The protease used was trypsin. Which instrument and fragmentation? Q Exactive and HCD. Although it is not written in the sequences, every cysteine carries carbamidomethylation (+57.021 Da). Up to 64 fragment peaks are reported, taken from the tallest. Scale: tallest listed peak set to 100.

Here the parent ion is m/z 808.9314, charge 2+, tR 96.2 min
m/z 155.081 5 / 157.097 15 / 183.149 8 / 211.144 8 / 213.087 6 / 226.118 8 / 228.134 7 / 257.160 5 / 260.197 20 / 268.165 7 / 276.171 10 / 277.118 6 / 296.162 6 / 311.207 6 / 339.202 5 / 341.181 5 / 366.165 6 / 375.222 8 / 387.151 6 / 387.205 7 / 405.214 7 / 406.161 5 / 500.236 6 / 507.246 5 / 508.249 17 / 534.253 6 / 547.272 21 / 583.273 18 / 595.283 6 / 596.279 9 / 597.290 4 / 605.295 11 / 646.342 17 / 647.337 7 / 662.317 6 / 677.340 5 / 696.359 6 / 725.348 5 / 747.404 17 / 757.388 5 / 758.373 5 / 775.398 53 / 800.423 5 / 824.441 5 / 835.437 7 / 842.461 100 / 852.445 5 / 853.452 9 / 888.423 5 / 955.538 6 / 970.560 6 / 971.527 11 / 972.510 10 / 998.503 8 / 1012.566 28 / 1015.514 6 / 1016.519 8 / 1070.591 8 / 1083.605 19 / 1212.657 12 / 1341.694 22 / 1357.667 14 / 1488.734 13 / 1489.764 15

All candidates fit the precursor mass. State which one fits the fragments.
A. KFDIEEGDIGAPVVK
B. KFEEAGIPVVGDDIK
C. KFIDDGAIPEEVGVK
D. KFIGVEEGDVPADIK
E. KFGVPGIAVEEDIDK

Candidate B.

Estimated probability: 0.99
Annotated peaks: 157.097: int(VG), 183.149: int(IP-CO), 211.144: int(IP), 260.197: y2, 268.165: int(GIP), 276.171: b2, 277.118: int(FE), 339.202: int(AGIP), 375.222: y3, 387.151: int(EEAG), 387.205: b3-H2O, 405.214: b3, 406.161: int(FEE), 534.253: b4, 547.272: y5, 583.273: int(PVVGDD), 605.295: b5, 646.342: y6, 662.317: b6, 747.404: a7, 757.388: b7-H2O, 758.373: b7-NH3, 775.398: b7, 800.423: precursor-NH3++, 824.441: y8-H2O, 842.461: y8, 955.538: y9, 971.527: b9, 1012.566: y10, 1070.591: b10, 1083.605: y11, 1212.657: y12, 1341.694: y13, 1357.667: b13